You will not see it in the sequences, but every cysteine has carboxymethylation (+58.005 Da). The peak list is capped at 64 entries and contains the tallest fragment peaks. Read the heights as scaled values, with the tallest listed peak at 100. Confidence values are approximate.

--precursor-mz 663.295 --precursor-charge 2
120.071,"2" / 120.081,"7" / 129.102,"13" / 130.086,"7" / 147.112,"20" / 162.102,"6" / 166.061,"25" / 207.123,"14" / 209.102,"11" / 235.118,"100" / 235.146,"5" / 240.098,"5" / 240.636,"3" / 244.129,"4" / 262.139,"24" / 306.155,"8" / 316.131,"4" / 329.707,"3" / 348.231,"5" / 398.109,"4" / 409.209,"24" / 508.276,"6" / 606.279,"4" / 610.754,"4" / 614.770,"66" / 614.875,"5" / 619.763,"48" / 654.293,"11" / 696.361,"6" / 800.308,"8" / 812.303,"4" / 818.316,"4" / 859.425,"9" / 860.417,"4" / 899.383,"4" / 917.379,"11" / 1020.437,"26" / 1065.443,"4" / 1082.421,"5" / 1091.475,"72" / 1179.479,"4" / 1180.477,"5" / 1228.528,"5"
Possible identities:
- PHACYSTVFDK - 99%
PTMs: only the fixed ones
Monoisotopic mass: 1324.5758 Da
Share of listed intensity explained: 77%
Bonds covered: 9 of 10
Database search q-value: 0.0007
Protein match: Albumin (ALB, P02769)
Residues: 389-399
Species: Bos taurus
Specificity: one end was not made by the enzyme
Residues the ladder does not order: S6-T7
Assigned peaks: immonium F 120.081, y1-H2O 129.102, y1-NH3 130.086, y1 147.112, a2 207.123, HA internal 209.102, b2 235.118, y2-H2O 244.129, y2 262.139, b3 306.155, y3 409.209, y4 508.276, y10(2+) 614.770, precursor-H2O(2+) 654.293, y6 696.361, b7-H2O 800.308, b7 818.316, y7 859.425, b8-H2O 899.383, b8 917.379, y8 1020.437, y9 1091.475, b10 1179.479, b10 iso1 1180.477, y10 1228.528

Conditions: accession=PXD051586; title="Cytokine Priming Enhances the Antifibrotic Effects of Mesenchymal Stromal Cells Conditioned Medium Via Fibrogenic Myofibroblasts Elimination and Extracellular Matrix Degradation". This one is from Homo sapiens. Sample conditions: strain: adipose-derived mesenchymal stromal cells; material: conditioned medium; treatment: none (resting); extract: proteins retained on 3 kDa filter. The digestion used trypsin. Instrument for these spectra: Orbitrap Fusion.